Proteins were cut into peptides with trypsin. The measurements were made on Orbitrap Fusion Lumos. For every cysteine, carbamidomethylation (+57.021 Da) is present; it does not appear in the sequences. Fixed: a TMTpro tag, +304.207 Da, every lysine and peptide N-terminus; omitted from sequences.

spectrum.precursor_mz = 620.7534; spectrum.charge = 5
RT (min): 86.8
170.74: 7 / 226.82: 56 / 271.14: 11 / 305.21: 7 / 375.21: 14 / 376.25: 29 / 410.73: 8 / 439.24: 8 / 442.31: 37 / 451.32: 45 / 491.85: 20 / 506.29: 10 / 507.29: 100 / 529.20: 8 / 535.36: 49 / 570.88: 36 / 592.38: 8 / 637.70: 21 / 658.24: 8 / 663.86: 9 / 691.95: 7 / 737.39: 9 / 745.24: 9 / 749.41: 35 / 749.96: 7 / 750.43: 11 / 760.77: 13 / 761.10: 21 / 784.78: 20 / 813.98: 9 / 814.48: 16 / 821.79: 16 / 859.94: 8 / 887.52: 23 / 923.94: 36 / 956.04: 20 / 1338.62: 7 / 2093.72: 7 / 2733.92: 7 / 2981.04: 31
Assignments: y1 +K = 451.32, y2^2 +K = 442.31, y3^2 +V = 491.85, y4^2 +S = 535.36, y5^2 +A = 570.88, y7^2 +Q(+0.98)L = 691.95, y9^2 +ED = 813.98, y10^2 +F = 887.52, y11^2 +H = 956.04, y11^3 = 637.70, y16^3 = 760.77, b1 +A = 376.25, b2 +M = 507.29, b4 +IE = 749.41, b11^2 = 663.86, b12^2 +F = 737.39, b15^2 +EDQ(+0.98) = 923.94, a3 = 592.38, int AGAA = 271.14, int HFED = 529.20, whole tag = 305.21, y16^3+i = 761.10, y9^2+i = 814.48
Proposed peptide: AMIEAGAAAVHFEDQ(+0.98)LASVKK
Assignment confidence: 99%
Alternative assignments: none
PTMs: deamidation on Q15 | Chemical formula: C120[13C]21H230N28[15N]6O40S | Monoisotopic mass: 3098.7256 Da | Observed mass: 3098.731 Da | Order not shown by the fragments: I3-E4, G6-V10, E13-D14